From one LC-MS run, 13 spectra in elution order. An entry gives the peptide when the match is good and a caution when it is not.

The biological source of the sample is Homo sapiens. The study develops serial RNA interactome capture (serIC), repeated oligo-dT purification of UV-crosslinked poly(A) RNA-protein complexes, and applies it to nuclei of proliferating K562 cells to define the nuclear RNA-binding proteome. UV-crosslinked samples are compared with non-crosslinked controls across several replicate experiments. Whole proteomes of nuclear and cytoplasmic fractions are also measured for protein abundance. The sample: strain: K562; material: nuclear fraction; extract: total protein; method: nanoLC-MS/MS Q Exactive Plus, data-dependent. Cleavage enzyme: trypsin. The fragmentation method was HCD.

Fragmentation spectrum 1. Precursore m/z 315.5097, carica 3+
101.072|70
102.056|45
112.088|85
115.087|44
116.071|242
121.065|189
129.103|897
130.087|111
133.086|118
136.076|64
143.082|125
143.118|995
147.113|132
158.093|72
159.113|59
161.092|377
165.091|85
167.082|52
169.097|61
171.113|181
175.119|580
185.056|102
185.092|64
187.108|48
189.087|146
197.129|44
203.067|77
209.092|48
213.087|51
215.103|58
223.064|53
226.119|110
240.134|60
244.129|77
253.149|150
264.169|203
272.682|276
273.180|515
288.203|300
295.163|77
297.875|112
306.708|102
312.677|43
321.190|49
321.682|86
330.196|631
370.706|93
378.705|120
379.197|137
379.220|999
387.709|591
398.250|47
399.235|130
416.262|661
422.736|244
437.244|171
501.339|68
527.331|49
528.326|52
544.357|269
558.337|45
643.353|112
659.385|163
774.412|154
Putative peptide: AVDDKQLR - 99%
Precursor neutral mass: 943.507 Da
Peaks accounted for: 101.072 = imm Q; 112.088 = imm R-NH3; 143.118 = a2; 158.093 = y1-NH3; 171.113 = b2; 175.119 = y1; 187.108 = int VD-CO; 215.103 = int VD; 244.129 = int DK; 264.169 = y4-NH3^2+; 272.682 = y4^2+; 288.203 = y2; 321.190 = y5-H2O^2+; 321.682 = y5-NH3^2+; 330.196 = y5^2+; 378.705 = y6-H2O^2+; 379.197 = y6-NH3^2+; 387.709 = y6^2+; 398.250 = y3-H2O; 399.235 = y3-NH3; 416.262 = y3; 437.244 = y7^2+; 527.331 = y4-NH3; 544.357 = y4; 659.385 = y5; 774.412 = y6

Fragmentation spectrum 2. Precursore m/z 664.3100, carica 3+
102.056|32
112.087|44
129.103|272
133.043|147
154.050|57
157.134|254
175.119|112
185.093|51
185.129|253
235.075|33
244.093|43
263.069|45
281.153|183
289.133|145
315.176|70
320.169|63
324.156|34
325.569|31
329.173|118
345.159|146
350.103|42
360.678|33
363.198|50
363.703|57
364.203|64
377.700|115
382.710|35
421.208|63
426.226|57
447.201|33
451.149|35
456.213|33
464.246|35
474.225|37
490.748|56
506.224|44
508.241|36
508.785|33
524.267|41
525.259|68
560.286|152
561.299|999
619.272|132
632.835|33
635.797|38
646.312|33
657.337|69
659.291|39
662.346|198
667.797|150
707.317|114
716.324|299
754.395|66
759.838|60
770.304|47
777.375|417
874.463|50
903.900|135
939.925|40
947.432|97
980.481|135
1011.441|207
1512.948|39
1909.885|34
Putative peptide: IAC(cam)KSPPPESM(ox)DTPTSTR - 99%
Precursor neutral mass: 1989.908 Da
Peaks accounted for: 102.056 = imm E; 112.087 = imm R-NH3; 133.043 = imm C(cam); 157.134 = a2; 175.119 = y1; 185.093 = int SP; 185.129 = b2; 235.075 = int SM(ox); 263.069 = int M(ox)D; 281.153 = y5^2+; 289.133 = int C(cam)K; 320.169 = b6-H2O^2+; 324.156 = int PPE; 329.173 = b6^2+; 345.159 = b3; 350.103 = int SM(ox)D; 363.198 = y3; 377.700 = b7^2+; 421.208 = int PPPE; 426.226 = b8^2+; 447.201 = int AC(cam)KS; 451.149 = int SM(ox)DT; 464.246 = y4; 474.225 = y9-CH4SO^2+; 490.748 = b9^2+; 506.224 = y9^2+; 508.241 = int PPPES; 525.259 = b10-H2O^2+; 560.286 = b5; 561.299 = y5; 619.272 = y11^2+; 635.797 = y12-CH4SO^2+; 657.337 = b6; 659.291 = y12-NH3^2+; 662.346 = y6; 667.797 = y12^2+; 716.324 = y13^2+; 754.395 = b7; 759.838 = y14^2+; 777.375 = y7; 903.900 = y16^2+; 980.481 = b9; 1011.441 = y9

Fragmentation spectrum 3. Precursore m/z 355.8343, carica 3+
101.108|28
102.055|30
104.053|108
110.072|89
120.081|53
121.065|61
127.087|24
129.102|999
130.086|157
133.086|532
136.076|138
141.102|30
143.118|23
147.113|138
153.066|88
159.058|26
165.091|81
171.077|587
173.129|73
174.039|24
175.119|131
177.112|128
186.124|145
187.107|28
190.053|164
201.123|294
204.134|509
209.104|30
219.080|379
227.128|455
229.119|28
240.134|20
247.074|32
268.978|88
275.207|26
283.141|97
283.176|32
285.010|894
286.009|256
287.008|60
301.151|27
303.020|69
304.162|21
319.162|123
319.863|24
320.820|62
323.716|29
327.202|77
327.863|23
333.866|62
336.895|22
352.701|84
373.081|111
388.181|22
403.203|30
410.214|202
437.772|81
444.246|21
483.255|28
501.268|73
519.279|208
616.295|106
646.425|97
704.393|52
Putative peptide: DMN(deam)GKSLDGK - 99%
Precursor neutral mass: 1064.481 Da
Peaks accounted for: 101.108 = imm K; 104.053 = imm M; 129.102 = y1-H2O; 130.086 = y1-NH3; 147.113 = y1; 186.124 = y2-H2O; 187.107 = y2-NH3; 204.134 = y2; 219.080 = a2; 247.074 = b2; 301.151 = y3-H2O; 319.162 = y3; 352.701 = y7^2+; 388.181 = int N(deam)GKS; 410.214 = y8^2+; 444.246 = int KSLD; 501.268 = y5-H2O; 519.279 = y5; 704.393 = y7

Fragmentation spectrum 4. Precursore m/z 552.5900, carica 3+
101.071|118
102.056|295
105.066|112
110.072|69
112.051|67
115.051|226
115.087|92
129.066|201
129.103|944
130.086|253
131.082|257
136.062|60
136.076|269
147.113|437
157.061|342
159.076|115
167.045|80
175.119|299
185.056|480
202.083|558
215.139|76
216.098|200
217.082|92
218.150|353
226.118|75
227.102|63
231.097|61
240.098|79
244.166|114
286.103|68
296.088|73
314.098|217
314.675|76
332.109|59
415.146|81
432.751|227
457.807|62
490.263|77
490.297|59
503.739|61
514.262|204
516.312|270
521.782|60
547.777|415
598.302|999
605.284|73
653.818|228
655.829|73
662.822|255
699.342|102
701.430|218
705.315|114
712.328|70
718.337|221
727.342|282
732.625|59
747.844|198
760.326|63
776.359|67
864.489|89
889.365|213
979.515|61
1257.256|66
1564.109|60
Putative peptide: SNEETDDYGKAQVAK isolated at M+1 - 90%
Precursor neutral mass: 1654.748 Da (M+1 peak)
Peaks accounted for: 101.071 = imm Q; 102.056 = imm E; 129.103 = y1-H2O; 130.086 = y1-NH3; 136.076 = imm Y; 147.113 = y1; 185.056 = b2-NH3; 202.083 = b2; 217.082 = int TD; 218.150 = y2; 231.097 = int ET; 314.098 = b3-NH3; 332.109 = int TDD; 432.751 = y8^2+; 490.263 = y9^2+; 516.312 = y5; 547.777 = y10^2+; 598.302 = y11^2+; 653.818 = y12-H2O^2+; 662.822 = y12^2+; 701.430 = y7; 718.337 = y13-H2O^2+; 727.342 = y13^2+; 864.489 = y8; 979.515 = y9

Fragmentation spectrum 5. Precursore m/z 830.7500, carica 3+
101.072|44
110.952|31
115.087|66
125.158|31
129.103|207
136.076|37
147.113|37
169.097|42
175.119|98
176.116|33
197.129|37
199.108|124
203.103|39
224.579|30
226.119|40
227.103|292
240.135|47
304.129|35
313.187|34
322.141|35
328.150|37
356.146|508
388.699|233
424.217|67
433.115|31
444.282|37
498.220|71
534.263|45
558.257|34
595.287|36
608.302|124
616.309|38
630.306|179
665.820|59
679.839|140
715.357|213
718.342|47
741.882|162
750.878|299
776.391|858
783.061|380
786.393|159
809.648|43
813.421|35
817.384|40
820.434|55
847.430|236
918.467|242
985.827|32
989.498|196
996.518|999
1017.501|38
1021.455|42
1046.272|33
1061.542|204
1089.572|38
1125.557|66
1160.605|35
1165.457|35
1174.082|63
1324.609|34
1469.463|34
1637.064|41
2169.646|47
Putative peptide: AAPEEPQQRPPEAVAAAPAGTTSSR isolated at M+1 - 90%
Precursor neutral mass: 2489.228 Da (M+1 peak)
Peaks accounted for: 101.072 = imm Q; 115.087 = a2; 169.097 = int AP; 175.119 = y1; 199.108 = int PE-CO; 203.103 = int TT; 226.119 = int PQ; 227.103 = int PE; 240.135 = b3; 313.187 = int AVAA; 356.146 = int PEE; 388.699 = y8^2+; 424.217 = y9^2+; 498.220 = b5; 608.302 = y6; 665.820 = b12^2+; 741.882 = y16^2+; 750.878 = b14^2+; 776.391 = y8; 783.061 = y23^3+; 786.393 = b15^2+; 847.430 = y9; 918.467 = y10; 989.498 = y11; 996.518 = y20^2+; 1125.557 = y22^2+; 1174.082 = y23^2+

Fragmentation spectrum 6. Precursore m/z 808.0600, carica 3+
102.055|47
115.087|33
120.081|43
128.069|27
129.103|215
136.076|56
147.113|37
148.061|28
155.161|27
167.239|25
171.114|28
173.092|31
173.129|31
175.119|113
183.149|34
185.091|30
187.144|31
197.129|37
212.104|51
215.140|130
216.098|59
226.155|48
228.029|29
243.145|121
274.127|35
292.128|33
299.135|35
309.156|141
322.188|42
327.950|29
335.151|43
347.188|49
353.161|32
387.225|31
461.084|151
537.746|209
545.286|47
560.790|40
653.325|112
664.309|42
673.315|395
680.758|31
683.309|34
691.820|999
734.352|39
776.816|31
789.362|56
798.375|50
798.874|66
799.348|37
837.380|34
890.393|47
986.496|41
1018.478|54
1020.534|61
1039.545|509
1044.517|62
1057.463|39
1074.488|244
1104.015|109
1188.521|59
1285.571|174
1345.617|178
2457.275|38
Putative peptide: ITATPKESPNPPNPSGQC(cam)PIC(cam)R isolated at M+1 - 90%
Precursor neutral mass: 2421.158 Da (M+1 peak)
Peaks accounted for: 102.055 = imm E; 173.092 = int TA; 175.119 = y1; 185.091 = int SP; 187.144 = a2; 197.129 = b2-H2O; 212.104 = int PN; 215.140 = b2; 226.155 = int PK; 299.135 = int SPN; 309.156 = int PNP; 335.151 = y2; 353.161 = y5^2+; 387.225 = b4; 537.746 = y9^2+; 545.286 = y4; 653.325 = int PKESPN; 683.309 = y12-NH3^2+; 691.820 = y12^2+; 890.393 = y7; 1039.545 = b10; 1057.463 = y9-NH3; 1074.488 = y9; 1104.015 = y20^2+; 1188.521 = y10; 1285.571 = y11

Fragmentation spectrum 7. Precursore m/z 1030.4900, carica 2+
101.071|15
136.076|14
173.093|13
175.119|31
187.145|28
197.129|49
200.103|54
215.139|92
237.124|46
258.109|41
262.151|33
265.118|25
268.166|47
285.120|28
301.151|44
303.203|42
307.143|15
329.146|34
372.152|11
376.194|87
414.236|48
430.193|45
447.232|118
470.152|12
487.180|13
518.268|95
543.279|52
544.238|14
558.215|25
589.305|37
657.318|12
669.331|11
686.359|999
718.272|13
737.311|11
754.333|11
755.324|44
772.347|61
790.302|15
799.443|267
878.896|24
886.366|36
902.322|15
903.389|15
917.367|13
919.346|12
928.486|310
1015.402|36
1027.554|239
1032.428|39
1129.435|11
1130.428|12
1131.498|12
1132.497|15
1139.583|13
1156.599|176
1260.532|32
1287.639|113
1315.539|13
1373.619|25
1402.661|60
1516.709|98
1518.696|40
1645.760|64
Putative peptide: ITAQENDMEVELPAAANSR isolated at M+1 - 90%
Precursor neutral mass: 2058.965 Da (M+1 peak)
Peaks accounted for: 101.071 = imm Q; 173.093 = int TA; 175.119 = y1; 187.145 = a2; 197.129 = b2-H2O; 200.103 = int AQ; 215.139 = b2; 258.109 = int QE; 262.151 = y2; 268.166 = b3-H2O; 301.151 = int TAQ; 329.146 = int AQE; 372.152 = int QEN; 376.194 = y3; 414.236 = b4; 430.193 = int TAQE; 447.232 = y4; 487.180 = int QEND; 518.268 = y5; 543.279 = b5; 589.305 = y6; 657.318 = b6; 669.331 = y7-NH3; 686.359 = y7; 754.333 = b7-H2O; 755.324 = b7-NH3; 772.347 = b7; 799.443 = y8; 878.896 = y16-NH3^2+; 886.366 = b8-NH3; 903.389 = b8; 928.486 = y9; 1015.402 = b9-NH3; 1027.554 = y10; 1032.428 = b9; 1131.498 = b10; 1132.497 = b10 13C; 1156.599 = y11; 1260.532 = b11; 1287.639 = y12; 1373.619 = b12; 1402.661 = y13; 1516.709 = y14; 1645.760 = y15

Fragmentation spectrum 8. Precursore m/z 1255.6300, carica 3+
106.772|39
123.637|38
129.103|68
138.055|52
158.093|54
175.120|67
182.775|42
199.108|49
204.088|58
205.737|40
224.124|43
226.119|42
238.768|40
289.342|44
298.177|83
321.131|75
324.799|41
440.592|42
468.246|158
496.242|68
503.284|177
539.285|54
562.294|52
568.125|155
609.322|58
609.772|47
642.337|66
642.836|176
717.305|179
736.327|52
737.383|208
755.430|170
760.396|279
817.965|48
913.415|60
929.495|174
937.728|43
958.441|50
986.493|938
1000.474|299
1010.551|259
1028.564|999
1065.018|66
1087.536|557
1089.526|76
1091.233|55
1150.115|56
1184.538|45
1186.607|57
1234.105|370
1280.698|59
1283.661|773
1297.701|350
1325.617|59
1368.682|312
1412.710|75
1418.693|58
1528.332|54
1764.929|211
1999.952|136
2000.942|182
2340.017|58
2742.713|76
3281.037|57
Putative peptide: SSVKTPETVVPTAPELQPSTSTDQPVTPEPTSQATR isolated at M+1 - 85%; none of these - 15%
Precursor neutral mass: 3763.868 Da (M+1 peak)
Peaks accounted for: 158.093 = y1-NH3; 175.120 = y1; 199.108 = int TP; 226.119 = int QP; 298.177 = int VPT; 468.246 = int PELQ; 496.242 = int PTAPE; 503.284 = b5; 562.294 = y5; 609.322 = int PTAPEL; 642.337 = y12^2+; 642.836 = y12^2+ 13C; 760.396 = y7; 929.495 = b9; 986.493 = y9; 1000.474 = y19^2+; 1010.551 = b10-H2O; 1028.564 = b10; 1087.536 = y10; 1186.607 = y11; 1234.105 = y23^2+; 1283.661 = y12; 1297.701 = b13; 1368.682 = y26^2+; 1764.929 = b17; 1999.952 = y19; 2000.942 = y19 13C

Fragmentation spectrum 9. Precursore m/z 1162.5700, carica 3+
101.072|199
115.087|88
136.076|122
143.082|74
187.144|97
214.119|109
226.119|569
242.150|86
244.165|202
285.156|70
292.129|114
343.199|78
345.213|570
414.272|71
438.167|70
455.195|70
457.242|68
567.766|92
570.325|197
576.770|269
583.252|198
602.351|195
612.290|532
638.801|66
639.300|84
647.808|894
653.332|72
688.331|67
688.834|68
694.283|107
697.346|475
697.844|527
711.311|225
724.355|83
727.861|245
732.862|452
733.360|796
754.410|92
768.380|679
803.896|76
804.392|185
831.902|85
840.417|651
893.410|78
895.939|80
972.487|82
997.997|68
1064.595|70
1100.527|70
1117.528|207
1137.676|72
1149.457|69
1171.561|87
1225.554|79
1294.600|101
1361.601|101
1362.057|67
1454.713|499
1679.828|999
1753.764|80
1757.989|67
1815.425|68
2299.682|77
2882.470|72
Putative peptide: QYYQQPTATAAAVAAAAQPQPSVAETYYQTAPK isolated at M+1 - 70%; QYYQQPTATAAAVAAAAQ(deam)PQPSVAETYYQTAPK - 20%
Precursor neutral mass: 3484.688 Da (M+1 peak)
Peaks accounted for under the best match: 101.072 = a1; 136.076 = imm Y; 214.119 = int AAA; 242.150 = int AAV; 244.165 = y2; 285.156 = int AAAA; 292.129 = b2; 438.167 = b3-NH3; 455.195 = b3; 583.252 = b4; 694.283 = b5-NH3; 711.311 = b5; 727.861 = y13^2+; 831.902 = y15-NH3^2+; 840.417 = y15^2+; 895.939 = y16-NH3^2+; 1100.527 = y9; 1171.561 = y10; 1294.600 = b12; 1454.713 = y13; 1679.828 = y15

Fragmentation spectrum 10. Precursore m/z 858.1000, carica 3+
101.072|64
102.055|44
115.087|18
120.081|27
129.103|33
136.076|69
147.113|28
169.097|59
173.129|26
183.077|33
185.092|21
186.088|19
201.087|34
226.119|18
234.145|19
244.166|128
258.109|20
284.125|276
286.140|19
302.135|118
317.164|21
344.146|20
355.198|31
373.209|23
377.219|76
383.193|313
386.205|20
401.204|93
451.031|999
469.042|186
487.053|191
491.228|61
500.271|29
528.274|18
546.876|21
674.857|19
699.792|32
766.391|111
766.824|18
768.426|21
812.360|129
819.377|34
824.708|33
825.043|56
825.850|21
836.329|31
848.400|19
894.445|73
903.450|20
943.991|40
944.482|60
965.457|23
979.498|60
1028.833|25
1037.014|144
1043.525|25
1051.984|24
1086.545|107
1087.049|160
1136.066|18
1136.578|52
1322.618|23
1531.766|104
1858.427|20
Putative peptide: (ac)-SATVVDAVNAAPLSGSKEMSLEEPK - 90%
Precursor neutral mass: 2571.278 Da
Peaks accounted for: 102.055 = a1; 129.103 = y1-H2O; 147.113 = y1; 183.077 = b2-H2O; 201.087 = b2; 244.166 = y2; 284.125 = b3-H2O; 286.140 = int VDA; 302.135 = b3; 355.198 = y3-H2O; 373.209 = y3; 383.193 = b4-H2O; 401.204 = b4; 500.271 = b5; 766.391 = y14^2+; 894.445 = y17^2+; 943.991 = y18^2+; 1037.014 = y20^2+; 1086.545 = y21^2+; 1087.049 = y21^2+ 13C; 1531.766 = y14

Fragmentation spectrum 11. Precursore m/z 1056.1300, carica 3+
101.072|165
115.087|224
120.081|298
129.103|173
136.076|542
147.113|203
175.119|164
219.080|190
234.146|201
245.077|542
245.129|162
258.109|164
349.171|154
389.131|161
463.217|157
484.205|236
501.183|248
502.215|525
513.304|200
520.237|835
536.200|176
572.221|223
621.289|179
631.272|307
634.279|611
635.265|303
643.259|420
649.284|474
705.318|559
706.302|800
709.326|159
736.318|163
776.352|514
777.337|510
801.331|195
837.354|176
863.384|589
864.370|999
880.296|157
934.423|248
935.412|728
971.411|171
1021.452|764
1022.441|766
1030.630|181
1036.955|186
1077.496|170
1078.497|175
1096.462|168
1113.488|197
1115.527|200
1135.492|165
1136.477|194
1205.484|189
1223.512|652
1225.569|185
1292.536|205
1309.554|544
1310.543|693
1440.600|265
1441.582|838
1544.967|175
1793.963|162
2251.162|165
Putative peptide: GSDELFSTC(cam)VTNGPFIMSSNSASAAN(deam)GNDSK - 60%; GSDELFSTC(cam)VTNGPFIMSSN(deam)SASAANGNDSK - 35%
Precursor neutral mass: 3165.368 Da
Peaks accounted for under the best match: 120.081 = imm F; 129.103 = y1-H2O; 147.113 = y1; 219.080 = int MS; 234.146 = y2; 245.077 = int DE; 245.129 = int PF; 258.109 = int AAN(deam); 349.171 = y3; 389.131 = b4; 463.217 = y4; 484.205 = b5-H2O; 502.215 = b5; 520.237 = y5; 621.289 = a6; 631.272 = b6-H2O; 635.265 = y6; 649.284 = b6; 706.302 = y7; 736.318 = b7; 777.337 = y8; 837.354 = b8; 864.370 = y9; 935.412 = y10; 1022.441 = y11; 1096.462 = b10; 1136.477 = y12; 1223.512 = y13; 1292.536 = y14-H2O; 1310.543 = y14; 1441.582 = y15

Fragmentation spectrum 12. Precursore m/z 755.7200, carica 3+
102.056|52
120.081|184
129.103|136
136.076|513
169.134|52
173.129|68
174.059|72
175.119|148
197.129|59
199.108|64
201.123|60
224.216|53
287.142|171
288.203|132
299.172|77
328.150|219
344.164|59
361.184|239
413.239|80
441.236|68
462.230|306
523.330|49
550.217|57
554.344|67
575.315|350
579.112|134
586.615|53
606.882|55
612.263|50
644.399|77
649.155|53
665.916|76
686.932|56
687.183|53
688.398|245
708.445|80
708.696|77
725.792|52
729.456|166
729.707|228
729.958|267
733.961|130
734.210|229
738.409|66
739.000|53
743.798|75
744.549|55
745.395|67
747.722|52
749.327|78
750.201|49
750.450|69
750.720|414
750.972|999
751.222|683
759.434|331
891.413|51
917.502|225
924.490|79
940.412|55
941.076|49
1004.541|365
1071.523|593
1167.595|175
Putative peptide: (carb)-MLGQQQQQLYSSAALLTGER - 90%
Precursor neutral mass: 2264.138 Da
Peaks accounted for: 102.056 = imm E; 136.076 = imm Y; 175.119 = y1; 299.172 = int LGQ; 361.184 = y3; 462.230 = y4; 575.315 = y5; 688.398 = y6; 759.434 = y7; 917.502 = y9; 1004.541 = y10; 1167.595 = y11

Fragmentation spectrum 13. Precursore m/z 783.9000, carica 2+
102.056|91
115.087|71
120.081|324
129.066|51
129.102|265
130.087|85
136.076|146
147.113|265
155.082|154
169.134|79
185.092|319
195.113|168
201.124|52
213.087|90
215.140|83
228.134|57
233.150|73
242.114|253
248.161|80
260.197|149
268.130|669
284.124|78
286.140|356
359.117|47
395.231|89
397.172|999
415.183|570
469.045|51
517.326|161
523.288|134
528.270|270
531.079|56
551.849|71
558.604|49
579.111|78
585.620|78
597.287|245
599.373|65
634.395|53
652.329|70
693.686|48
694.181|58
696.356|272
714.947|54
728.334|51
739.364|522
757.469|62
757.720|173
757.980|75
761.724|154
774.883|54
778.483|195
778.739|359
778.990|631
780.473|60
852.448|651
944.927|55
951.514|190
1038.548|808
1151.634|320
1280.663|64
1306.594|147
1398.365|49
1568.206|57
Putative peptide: (carb)-AATEISVLSEQFTK - 99%
Precursor neutral mass: 1565.785 Da
Peaks accounted for: 102.056 = imm E; 120.081 = imm F; 129.102 = y1-H2O; 130.087 = y1-NH3; 147.113 = y1; 248.161 = y2; 395.231 = y3; 523.288 = y4; 652.329 = y5; 739.364 = y6; 852.448 = y7; 951.514 = y8; 1038.548 = y9; 1151.634 = y10